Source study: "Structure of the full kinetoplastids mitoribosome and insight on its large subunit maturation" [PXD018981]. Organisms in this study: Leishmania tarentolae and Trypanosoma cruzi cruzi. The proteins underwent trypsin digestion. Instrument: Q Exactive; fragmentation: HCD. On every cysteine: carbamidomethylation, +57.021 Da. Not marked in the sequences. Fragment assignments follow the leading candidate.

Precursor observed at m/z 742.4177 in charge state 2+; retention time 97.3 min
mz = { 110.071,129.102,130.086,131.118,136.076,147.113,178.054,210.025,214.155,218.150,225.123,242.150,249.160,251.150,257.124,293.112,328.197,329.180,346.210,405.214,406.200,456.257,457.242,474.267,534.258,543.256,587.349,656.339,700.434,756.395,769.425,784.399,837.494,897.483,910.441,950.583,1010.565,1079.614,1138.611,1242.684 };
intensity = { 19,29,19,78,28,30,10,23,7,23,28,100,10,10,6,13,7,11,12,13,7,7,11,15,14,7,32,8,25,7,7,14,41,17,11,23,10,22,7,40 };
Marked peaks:
y1 147.113
y2 218.150
y3 346.210
y4 474.267
y5 587.349
y6 700.434
y7 837.494
y8 950.583
y9 1079.614
y10 1242.684
b2 242.150
b3 405.214
b4 534.258
b6 784.399
b7 897.483
b8 1010.565
y1-H2O 129.102
y1-NH3 130.086
y3-H2O 328.197
y3-NH3 329.180
y4-H2O 456.257
y4-NH3 457.242
b2-NH3 225.123
a2 214.155
internal LH 251.150
internal QQ 257.124
internal YE 293.112
internal YEL 406.200
internal YELH 543.256
immonium H 110.071
immonium Y 136.076
Likeliest peptide: LQYELHLLQQAK
Posterior probability: 99%
Next best: nothing close
PTMs: none; Elemental formula: C68H110N18O19; Calculated mass: 1482.8195 Da; Share of listed intensity explained: 80%; Bonds covered: 10 of 11; Protein match: Uncharacterized protein (LtaPh_3028900, A0A640KMF6); Protein positions: 122-133